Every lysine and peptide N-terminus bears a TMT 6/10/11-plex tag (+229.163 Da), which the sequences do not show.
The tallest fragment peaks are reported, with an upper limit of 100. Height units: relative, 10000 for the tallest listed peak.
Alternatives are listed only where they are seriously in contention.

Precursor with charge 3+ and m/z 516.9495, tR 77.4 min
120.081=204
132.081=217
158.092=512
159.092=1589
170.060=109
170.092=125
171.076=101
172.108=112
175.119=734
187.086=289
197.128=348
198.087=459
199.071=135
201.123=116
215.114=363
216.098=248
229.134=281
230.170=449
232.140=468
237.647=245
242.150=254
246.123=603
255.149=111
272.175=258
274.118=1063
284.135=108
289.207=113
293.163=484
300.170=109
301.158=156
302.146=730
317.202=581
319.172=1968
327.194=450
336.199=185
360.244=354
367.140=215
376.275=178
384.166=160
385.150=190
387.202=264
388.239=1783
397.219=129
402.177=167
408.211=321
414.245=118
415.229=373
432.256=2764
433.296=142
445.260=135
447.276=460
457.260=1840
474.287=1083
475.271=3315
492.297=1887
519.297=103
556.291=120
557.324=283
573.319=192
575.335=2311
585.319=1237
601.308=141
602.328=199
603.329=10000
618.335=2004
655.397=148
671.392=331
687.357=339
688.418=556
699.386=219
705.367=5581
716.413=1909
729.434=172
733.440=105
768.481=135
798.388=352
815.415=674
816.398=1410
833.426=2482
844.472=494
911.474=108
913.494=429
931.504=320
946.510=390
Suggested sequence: SASQIQSWLSGR (99%)
Calculated monoisotopic mass: 1547.8259 Da; Explained intensity: 85%; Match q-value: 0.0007; Species: Drosophila melanogaster; Neutral mass: 1547.827 Da; Order not shown by the fragments: none
Explained peaks: 158.09 [y1-NH3], 159.09 [imm W], 175.12 [y1], 198.09 [int SQ-H2O], 201.12 [int LS], 215.11 [y2-NH3], 216.10 [int SQ], 230.17 [tag ion], 232.14 [y2], 242.15 [int QI], 246.12 [int SW-CO], 272.18 [int WL-CO], 274.12 [int SW], 289.21 [a1], 300.17 [int WL], 301.16 [y3-H2O], 302.15 [y3-NH3], 317.20 [b1], 319.17 [y3], 360.24 [a2], 384.17 [int QSW-H2O], 387.20 [int SWL], 388.24 [b2], 402.18 [int QSW], 408.21 [y7-H2O²⁺], 414.25 [y4-H2O], 415.23 [y4-NH3], 432.26 [y4], 447.28 [a3], 457.26 [b3-H2O], 475.27 [b3], 575.34 [a4], 585.32 [b4-H2O], 601.31 [y5-NH3], 603.33 [b4], 618.34 [y5], 687.36 [y6-H2O], 688.42 [a5], 699.39 [b5-NH3], 705.37 [y6], 716.41 [b5], 815.42 [y7-H2O], 816.40 [y7-NH3], 833.43 [y7], 844.47 [b6], 913.49 [b7-H2O], 931.50 [b7], 946.51 [y8]

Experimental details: Sample source (organism): Drosophila melanogaster. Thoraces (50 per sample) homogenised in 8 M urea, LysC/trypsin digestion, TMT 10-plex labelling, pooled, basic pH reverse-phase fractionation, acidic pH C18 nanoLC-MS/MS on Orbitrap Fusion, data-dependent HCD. The sample: run type: fraction series; strain: w1118; material: thorax (skeletal muscle), male; mixed conditions: age 1 week and 8 weeks; fraction: 7. Proteins were digested with trypsin. Recorded with HCD fragmentation (instrument: Orbitrap Fusion).